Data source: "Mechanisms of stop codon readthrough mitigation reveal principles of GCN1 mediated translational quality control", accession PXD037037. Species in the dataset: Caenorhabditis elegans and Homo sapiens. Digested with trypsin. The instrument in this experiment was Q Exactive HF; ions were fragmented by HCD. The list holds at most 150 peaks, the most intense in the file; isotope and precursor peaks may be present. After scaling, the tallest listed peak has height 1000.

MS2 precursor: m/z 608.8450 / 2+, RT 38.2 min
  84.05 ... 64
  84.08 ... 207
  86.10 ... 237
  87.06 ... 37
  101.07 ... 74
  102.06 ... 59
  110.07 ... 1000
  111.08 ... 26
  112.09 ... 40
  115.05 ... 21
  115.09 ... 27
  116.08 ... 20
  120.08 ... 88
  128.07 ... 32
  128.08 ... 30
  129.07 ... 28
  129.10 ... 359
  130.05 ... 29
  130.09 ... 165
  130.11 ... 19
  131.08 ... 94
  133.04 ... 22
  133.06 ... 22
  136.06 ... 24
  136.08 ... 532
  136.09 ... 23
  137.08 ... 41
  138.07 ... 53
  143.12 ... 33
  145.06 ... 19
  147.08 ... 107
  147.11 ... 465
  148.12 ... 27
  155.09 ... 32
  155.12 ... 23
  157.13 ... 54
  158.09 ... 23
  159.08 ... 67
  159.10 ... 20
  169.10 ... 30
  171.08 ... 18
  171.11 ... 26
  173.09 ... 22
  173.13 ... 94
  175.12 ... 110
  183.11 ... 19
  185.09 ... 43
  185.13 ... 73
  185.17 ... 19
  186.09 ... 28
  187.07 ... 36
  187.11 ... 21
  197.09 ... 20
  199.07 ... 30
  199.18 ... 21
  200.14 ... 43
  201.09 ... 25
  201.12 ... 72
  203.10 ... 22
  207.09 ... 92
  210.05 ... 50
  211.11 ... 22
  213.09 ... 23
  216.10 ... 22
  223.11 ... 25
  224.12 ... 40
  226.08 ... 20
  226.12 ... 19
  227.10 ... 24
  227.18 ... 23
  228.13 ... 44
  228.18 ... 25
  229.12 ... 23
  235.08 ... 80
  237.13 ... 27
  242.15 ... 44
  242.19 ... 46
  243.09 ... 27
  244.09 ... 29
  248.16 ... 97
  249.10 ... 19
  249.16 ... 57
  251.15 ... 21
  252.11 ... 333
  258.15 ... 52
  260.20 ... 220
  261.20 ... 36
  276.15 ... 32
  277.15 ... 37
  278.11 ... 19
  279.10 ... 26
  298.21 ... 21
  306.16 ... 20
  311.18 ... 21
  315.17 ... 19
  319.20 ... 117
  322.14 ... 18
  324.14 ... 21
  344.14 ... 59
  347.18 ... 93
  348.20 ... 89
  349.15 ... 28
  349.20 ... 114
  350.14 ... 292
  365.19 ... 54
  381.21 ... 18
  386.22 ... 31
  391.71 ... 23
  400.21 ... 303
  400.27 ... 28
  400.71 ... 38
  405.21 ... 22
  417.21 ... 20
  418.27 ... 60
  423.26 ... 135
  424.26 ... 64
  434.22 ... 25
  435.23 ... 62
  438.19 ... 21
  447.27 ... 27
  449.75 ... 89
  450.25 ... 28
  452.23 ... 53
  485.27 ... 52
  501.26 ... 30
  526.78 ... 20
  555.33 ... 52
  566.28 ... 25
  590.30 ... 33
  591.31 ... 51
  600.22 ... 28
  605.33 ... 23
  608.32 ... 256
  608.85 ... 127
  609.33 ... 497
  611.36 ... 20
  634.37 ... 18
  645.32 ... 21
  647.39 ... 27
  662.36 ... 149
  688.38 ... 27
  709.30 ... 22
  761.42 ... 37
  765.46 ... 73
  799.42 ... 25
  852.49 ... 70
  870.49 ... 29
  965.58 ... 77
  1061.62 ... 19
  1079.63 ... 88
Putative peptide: HNISPLHVATK
Probability: 0.99
Precursor mass error: +2.5 ppm
Matched intensity: 48%
Bond coverage: 9 of 10
Source protein: AO13 ankyrin (unc-44, Q17343)
Position in protein: 259-269
Taxon: Caenorhabditis elegans
Neutral mass: 1215.675 Da
Residues the ladder does not order: P5-L6
Peak identities: 84.08 -> imm. K-NH3, 86.10 -> imm. L/I, 87.06 -> imm. N, 110.07 -> imm. H, 111.08 -> imm. H M+1, 129.10 -> y1-H2O, 130.09 -> y1-NH3, 130.11 -> y1-H2O M+1, 143.12 -> VA-CO internal, 147.11 -> y1, 148.12 -> y1 M+1, 171.11 -> VA internal, 173.09 -> AT internal, 173.13 -> IS-CO internal, 183.11 -> IS-H2O internal, 185.09 -> SP internal, 200.14 -> NI-CO internal, 201.12 -> IS internal, 224.12 -> a2, 228.13 -> NI internal, 235.08 -> b2-NH3, 237.13 -> HV internal, 248.16 -> y2, 251.15 -> LH internal, 252.11 -> b2, 315.17 -> NIS internal, 319.20 -> y3, 347.18 -> b3-H2O, 365.19 -> b3, 391.71 -> b7-NH3++, 400.21 -> b7++, 400.71 -> b7++ M+1, 418.27 -> y4, 434.22 -> b4-H2O, 447.27 -> PLHV internal, 449.75 -> b8++, 450.25 -> b8++ M+1, 452.23 -> b4, 485.27 -> b9++, 526.78 -> b10-H2O++, 555.33 -> y5, 634.37 -> a6, 662.36 -> b6, 765.46 -> y7, 799.42 -> b7, 852.49 -> y8, 965.58 -> y9, 1061.62 -> y10-H2O, 1079.63 -> y10